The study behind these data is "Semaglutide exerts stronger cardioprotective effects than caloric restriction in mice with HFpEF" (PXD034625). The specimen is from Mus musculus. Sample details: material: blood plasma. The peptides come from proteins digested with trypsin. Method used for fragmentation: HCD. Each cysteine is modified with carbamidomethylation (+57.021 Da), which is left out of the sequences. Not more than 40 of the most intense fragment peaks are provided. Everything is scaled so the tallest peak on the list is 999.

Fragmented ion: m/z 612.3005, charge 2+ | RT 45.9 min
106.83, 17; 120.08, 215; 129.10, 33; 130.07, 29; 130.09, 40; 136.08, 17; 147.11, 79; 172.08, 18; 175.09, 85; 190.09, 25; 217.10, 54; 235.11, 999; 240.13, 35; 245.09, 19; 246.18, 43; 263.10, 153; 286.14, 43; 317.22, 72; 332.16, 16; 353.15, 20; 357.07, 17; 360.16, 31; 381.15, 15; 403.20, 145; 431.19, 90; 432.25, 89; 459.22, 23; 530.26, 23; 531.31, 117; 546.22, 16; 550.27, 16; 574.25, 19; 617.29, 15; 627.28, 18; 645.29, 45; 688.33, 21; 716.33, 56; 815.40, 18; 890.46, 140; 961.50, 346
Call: DFAN(-17.03)VYVDAVK, 0.70; else none of these, 0.30
Neutral mass: 1222.586 Da
Assignments:
106.83, 17 <none>; 120.08, 215 <Imm-F>; 129.10, 33 <y1-H2O>; 130.07, 29 <none>; 130.09, 40 <y1-NH3>; 136.08, 17 <Imm-Y>; 147.11, 79 <y1>; 172.08, 18 <none>; 175.09, 85 <none>; 190.09, 25 <none>; 217.10, 54 <none>; 235.11, 999 <a2>; 240.13, 35 <none>; 245.09, 19 <b2-H2O>; 246.18, 43 <y2>; 263.10, 153 <b2>; 286.14, 43 <internal VDA>; 317.22, 72 <y3>; 332.16, 16 <none>; 353.15, 20 <none>; 357.07, 17 <none>; 360.16, 31 <internal N(-17.03)VY>; 381.15, 15 <none>; 403.20, 145 <none>; 431.19, 90 <internal AN(-17.03)VY>; 432.25, 89 <y4>; 459.22, 23 <internal N(-17.03)VYV>; 530.26, 23 <none>; 531.31, 117 <y5>; 546.22, 16 <none>; 550.27, 16 <none>; 574.25, 19 <none>; 617.29, 15 <none>; 627.28, 18 <none>; 645.29, 45 <none>; 688.33, 21 <none>; 716.33, 56 <none>; 815.40, 18 <none>; 890.46, 140 <y8>; 961.50, 346 <y9>